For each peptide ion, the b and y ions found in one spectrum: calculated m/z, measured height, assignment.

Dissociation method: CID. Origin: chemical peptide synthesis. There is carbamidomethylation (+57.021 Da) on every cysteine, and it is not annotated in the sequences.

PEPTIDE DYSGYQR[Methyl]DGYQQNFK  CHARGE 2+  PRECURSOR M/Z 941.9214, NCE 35
294.181=2 = y2; 408.224=3 = y3; 536.283=2 = y4; 586.214=1 = b5; 664.341=2 = y5; 674.284=1 = b11^2+; 738.313=3 = b12^2+; 759.360=5 = y12^2+;
795.334=3 = b13^2+; 802.876=5 = y13^2+; 827.405=2 = y6; 868.869=4 = b14^2+; 884.426=100 = y7; 999.453=24 = y8; 1056.438=2 = b9; 1169.570=2 = y9;
1219.501=9 = b10; 1297.628=2 = y10; 1347.560=10 = b11; 1475.619=8 = b12; 1589.661=5 = b13; 1736.730=3 = b14

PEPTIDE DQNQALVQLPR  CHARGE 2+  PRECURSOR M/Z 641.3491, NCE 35
244.093=11 = b2; 272.172=59 = y2; 358.136=5 = b3; 385.256=59 = y3; 486.194=19 = b4; 513.314=100 = y4; 519.806=15 = y9^2+; 557.231=32 = b5;
583.836=5 = y10^2+; 612.383=90 = y5; 670.315=36 = b6; 725.467=55 = y6; 769.384=50 = b7; 796.504=53 = y7; 897.442=36 = b8; 924.562=14 = y8;
1010.527=66 = b9; 1038.605=21 = y9; 1107.579=3 = b10

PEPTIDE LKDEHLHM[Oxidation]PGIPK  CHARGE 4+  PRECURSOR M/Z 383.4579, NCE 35
147.113=5 = y1; 242.186=14 = b2; 243.632=2 = b4^2+; 244.166=34 = y2; 256.166=31 = y5^2+; 291.824=8 = b7^3+; 312.161=8 = b5^2+; 329.683=27 = y6^2+;
340.836=100 = b8^3+; 349.192=8 = y9^3+; 357.213=56 = b3; 368.703=7 = b6^2+; 373.187=2 = b9^3+; 392.194=61 = b10^3+; 398.213=7 = y7^2+; 414.271=14 = y4;
430.548=36 = y11^3+; 437.233=68 = b7^2+; 454.755=19 = y8^2+; 462.240=3 = b12^3+; 473.247=75 = y12^3+; 486.256=2 = b4; 510.750=20 = b8^2+; 511.324=80 = y5;
523.284=3 = y9^2+; 587.805=42 = y10^2+; 644.329=42 = b11^2+; 645.319=12 = y11^2+; 658.359=2 = y6

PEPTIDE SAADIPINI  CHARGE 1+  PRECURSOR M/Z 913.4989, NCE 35
456.282=100 = y4; 458.225=5 = b5; 555.277=2 = b6; 569.366=3 = y5; 668.361=7 = b7; 684.393=1 = y6; 755.430=2 = y7; 782.404=9 = b8